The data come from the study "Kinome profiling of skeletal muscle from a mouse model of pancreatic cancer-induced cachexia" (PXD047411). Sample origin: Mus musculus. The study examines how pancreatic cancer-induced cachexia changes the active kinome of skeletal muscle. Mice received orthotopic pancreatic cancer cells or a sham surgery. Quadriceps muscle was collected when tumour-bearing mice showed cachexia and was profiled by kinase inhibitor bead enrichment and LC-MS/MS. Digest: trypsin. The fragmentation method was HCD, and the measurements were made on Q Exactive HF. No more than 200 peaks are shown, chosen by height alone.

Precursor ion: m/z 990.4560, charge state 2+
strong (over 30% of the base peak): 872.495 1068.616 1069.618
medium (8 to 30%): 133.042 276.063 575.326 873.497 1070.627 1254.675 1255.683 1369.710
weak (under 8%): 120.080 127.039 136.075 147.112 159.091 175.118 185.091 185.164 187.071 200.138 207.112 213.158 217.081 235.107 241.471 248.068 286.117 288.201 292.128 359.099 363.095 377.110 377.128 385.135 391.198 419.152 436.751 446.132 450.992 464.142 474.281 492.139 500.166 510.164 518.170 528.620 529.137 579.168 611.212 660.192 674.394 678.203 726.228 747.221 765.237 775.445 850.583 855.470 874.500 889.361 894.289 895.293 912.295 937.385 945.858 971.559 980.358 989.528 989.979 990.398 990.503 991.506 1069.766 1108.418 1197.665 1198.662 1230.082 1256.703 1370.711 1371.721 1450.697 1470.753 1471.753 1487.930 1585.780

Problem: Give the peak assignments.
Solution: 175.118: y1 | 288.201: y2 | 474.281: y3 | 575.326: y4 | 674.394: y5 | 775.445: y6 | 872.495: y7 | 971.559: y8 | 1068.616: y9 | 1197.665: y10 | 1254.675: y11 | 1369.710: y12 | 1470.753: y13 | 1585.780: y14 | 235.107: b2 | 510.164: b4 | 611.212: b5 | 726.228: b6 | 912.295: b8 | 1108.418: b10 | 855.470: y7-17 | 377.128: b3-18 | 765.237: b7-18 | 894.289: b8-18 | 207.112: a2 | 187.071: internal GE | 217.081: internal DT | 248.068: internal SC(+57.02) | 276.063: internal C(+57.02)D | 359.099: internal C(+57.02)DT-18 | 363.095: internal SC(+57.02)D | 377.110: internal C(+57.02)DT | 464.142: internal SC(+57.02)DT | 492.139: internal C(+57.02)DTD | 120.080: immonium F | 133.042: immonium C(cam) | 159.091: immonium W | 873.497: y7 13C | 874.500: y7 13C2 | 895.293: b8-18 13C | 1069.618: y9 13C | 1070.627: y9 13C2 | 1198.662: y10 13C | 1255.683: y11 13C | 1370.711: y12 13C | 1371.721: y12 13C2 | 1471.753: y13 13C

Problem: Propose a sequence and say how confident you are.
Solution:
#1 FSC(+57.02)DTDGEPVPTVTWLR | 99%

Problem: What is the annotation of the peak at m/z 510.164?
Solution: The peak at m/z 510.164 is b4: the first 4 residues (FSCD), charge 1+.

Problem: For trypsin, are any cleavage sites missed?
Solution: There are none.

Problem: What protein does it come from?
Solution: Titin (Ttn, A2ASS6), residues 34369 to 34385.

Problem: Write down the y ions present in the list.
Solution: y1, y2, y3, y4, y5, y6, y7, y8, y9, y10, y11, y12, y13 and y14.